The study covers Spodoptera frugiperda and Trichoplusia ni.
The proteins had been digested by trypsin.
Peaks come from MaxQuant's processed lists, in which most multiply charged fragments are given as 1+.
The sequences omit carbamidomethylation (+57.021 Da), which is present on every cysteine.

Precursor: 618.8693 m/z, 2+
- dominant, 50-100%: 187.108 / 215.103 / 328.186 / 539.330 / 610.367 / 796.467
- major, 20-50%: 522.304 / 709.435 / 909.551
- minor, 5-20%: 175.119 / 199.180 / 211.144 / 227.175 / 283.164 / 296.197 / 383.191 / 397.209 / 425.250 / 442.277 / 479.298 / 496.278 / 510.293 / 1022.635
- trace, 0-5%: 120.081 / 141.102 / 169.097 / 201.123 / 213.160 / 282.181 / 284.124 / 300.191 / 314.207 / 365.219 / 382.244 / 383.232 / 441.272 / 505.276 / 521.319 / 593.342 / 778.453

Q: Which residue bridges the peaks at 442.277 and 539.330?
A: The difference is 97.053, which corresponds to proline (P), residue mass 97.053.

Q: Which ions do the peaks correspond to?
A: 175.119 y1, 442.277 y4, 539.330 y5, 610.367 y6, 709.435 y7, 796.467 y8, 909.551 y9, 1022.635 y10, 215.103 b2, 328.186 b3, 441.272 b4, 425.250 y4-NH3, 522.304 y5-NH3, 593.342 y6-NH3, 778.453 y8-H2O, 510.293 b5-H2O, 187.108 a2, 300.191 a3, 141.102 int(AP-CO), 169.097 int(AP), 199.180 int(LL-CO), 201.123 int(LS), 213.160 int(VL), 227.175 int(LL), 296.197 int(LLS-H2O), 314.207 int(LLS), 365.219 int(VAPP)

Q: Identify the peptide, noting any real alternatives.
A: DVLLSVAPPGLR - very high, 99%

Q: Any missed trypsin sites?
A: None were missed.

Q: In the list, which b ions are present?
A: b2, b3 and b4.

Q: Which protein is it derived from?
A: (S)-3-amino-2-methylpropionate transaminase (SFRICE_016810, A0A2H1VLC9, Spodoptera frugiperda), residues 91 to 102; it is shared, with other genes numbering 1.